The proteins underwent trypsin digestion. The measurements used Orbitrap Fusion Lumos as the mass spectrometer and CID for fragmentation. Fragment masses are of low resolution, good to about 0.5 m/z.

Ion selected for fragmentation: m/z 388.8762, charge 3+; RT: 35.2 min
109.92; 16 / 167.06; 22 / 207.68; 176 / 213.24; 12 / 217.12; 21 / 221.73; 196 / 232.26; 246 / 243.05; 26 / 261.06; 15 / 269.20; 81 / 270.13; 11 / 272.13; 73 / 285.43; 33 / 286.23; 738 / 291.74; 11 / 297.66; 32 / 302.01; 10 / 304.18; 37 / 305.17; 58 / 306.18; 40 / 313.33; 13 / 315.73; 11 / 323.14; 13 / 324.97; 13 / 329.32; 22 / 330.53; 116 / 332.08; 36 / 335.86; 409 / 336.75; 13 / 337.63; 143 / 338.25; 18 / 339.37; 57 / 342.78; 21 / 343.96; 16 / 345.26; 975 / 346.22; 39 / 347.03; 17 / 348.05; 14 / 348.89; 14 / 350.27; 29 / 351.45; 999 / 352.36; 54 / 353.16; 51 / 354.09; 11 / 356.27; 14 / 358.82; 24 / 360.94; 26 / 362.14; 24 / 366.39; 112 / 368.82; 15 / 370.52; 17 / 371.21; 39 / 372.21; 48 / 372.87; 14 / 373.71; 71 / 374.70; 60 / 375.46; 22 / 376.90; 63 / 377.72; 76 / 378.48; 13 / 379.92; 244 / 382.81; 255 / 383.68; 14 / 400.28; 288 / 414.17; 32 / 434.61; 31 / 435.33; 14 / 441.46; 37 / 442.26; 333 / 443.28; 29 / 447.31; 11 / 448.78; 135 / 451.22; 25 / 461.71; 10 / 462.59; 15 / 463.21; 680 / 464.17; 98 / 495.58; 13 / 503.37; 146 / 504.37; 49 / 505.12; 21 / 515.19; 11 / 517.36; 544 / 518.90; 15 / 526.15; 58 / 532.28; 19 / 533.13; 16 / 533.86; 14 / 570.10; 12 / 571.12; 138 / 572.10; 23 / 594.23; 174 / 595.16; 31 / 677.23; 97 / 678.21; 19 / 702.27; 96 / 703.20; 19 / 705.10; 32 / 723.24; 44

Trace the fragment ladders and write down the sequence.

Precursor (3+) at m/z 388.8762: neutral mass 1163.607 Da.

y series, read from the C-terminus, beginning at water plus a proton (19.018):
y2 269.20: +250.18 = possibly H + L/I, or S + Y (order not shown)
y4 463.21: +194.01 = possibly G + H, or P + P (order not shown)
y5 594.23: +131.02 = M
y6 723.24: +129.01 = E
Delta mass, final y ion to intact peptide (MH+): 441.37 = H with the terminal +304.21

b series from the N-terminal end, starting value H+ (1.007):
b1 442.26: +441.25 = H with the terminal +304.21
b2 571.12: +128.86 = E
b3 702.27: +131.15 = M

Combined: (+304.21)-HEM(194.01 Da)(250.18 Da). These steps give only the mass of each gap.

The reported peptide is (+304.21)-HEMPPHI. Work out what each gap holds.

194.01: PP, 194.106 by calculation
250.18: HI, 250.143 by calculation
Total: 1163.608 Da calculated, 1163.607 Da from the precursor.

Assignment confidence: 98%
Explained peaks: b1(2+) at 221.73; y4(2+) at 232.26; y2 at 269.20; b2(2+) at 286.23; y5(2+) at 297.66; b6(3+) at 345.26; b3(2+) at 351.45; parent-H2O(3+) at 382.81; b4(2+) at 400.28; b1 at 442.26; b1 iso1 at 443.28; b5(2+) at 448.78; y4 at 463.21; y4 iso1 at 464.17; b6(2+) at 517.36; b2 at 571.12; b2 iso1 at 572.10; y5 at 594.23; y5 iso1 at 595.16; b3 at 702.27; b3 iso1 at 703.20; y6 at 723.24